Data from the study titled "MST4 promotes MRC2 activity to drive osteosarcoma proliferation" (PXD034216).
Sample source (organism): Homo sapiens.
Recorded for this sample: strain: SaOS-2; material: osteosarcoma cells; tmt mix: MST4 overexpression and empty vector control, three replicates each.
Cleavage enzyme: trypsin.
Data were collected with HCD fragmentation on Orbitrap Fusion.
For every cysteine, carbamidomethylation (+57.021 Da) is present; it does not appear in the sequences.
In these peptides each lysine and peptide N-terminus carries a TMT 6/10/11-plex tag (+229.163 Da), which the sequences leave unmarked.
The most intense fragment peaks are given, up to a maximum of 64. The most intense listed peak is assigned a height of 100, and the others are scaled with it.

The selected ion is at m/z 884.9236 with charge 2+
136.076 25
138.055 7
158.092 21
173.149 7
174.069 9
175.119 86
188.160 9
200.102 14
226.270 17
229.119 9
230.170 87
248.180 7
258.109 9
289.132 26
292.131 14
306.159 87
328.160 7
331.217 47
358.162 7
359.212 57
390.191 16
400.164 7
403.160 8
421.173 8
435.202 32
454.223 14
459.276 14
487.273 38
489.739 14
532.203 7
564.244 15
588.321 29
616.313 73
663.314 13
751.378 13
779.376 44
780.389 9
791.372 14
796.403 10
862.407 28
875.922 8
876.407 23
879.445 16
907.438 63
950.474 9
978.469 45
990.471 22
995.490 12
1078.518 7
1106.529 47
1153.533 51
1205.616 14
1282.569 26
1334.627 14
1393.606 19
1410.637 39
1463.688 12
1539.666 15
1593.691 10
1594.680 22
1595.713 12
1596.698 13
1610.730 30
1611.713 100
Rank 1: EQEYQAQVEEMR, 0.99
Mass error: +1.5 ppm
Backbone bonds with an ion: 11 of 11
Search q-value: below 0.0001
Protein match: Citron Rho-interacting kinase (CIT, O14578)
Measured neutral mass: 1767.833 Da
Order not fixed by the main ion series: none
What each peak is:
175.119 → y1
306.159 → y2
435.202 → y3
564.244 → y4
663.314 → y5
791.372 → y6
862.407 → y7
990.471 → y8
1153.533 → y9
1282.569 → y10
1410.637 → y11
359.212 → b1
487.273 → b2
616.313 → b3
779.376 → b4
907.438 → b5
978.469 → b6
1106.529 → b7
1334.627 → b9
1463.688 → b10
158.092 → y1-17
289.132 → y2-17
1393.606 → y11-17
331.217 → a1
459.276 → a2
588.321 → a3
751.378 → a4
879.445 → a5
950.474 → a6
875.922 → precursor-18^2
876.407 → precursor-17^2
200.102 → int(QA)
229.119 → int(VE)
258.109 → int(QE)
292.131 → int(YQ)
328.160 → int(QAQ)
358.162 → int(VEE)
403.160 → int(QEY-18)
421.173 → int(QEY)
136.076 → imm. Y
230.170 → whole tag